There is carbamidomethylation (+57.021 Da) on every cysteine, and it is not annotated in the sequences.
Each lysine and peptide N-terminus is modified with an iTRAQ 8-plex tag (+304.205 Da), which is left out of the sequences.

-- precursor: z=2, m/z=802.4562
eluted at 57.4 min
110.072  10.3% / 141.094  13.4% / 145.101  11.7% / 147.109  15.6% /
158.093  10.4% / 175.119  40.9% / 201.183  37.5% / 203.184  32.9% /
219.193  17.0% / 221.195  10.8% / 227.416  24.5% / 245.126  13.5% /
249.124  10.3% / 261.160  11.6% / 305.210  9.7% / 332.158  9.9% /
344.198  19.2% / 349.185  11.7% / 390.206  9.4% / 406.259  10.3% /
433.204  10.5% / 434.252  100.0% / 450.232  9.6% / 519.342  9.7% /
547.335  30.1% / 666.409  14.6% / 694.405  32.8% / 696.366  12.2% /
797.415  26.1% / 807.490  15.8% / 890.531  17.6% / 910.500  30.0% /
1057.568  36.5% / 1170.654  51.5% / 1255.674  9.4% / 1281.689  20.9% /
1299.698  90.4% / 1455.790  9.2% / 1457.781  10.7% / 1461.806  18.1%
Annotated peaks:
175.119 → y1
349.185 → y3
450.232 → y4
696.366 → y6
797.415 → y7
910.500 → y8
1057.568 → y9
1170.654 → y10
434.252 → b1
547.335 → b2
694.405 → b3
807.490 → b4
158.093 → y1-NH3
245.126 → y2-NH3
332.158 → y3-NH3
433.204 → y4-NH3
390.206 → y7-H2O^2+
890.531 → b5-H2O
406.259 → a1
519.342 → a2
666.409 → a3
249.124 → internal TF
261.160 → internal LF
305.210 → whole tag
Sequences that fit:
1. ELFLTFVTSSR (0.99)
Molecular formula: C67[13C]7H118N17[15N]O21
Bond coverage: 8 of 10

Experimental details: The sample originates from Capra hircus. Recorded for this sample: strain: Anhui white goat; material: ovary; itraq mix: prepubertal and pubertal ovaries. Protease used: trypsin. Data acquired on Q Exactive HF.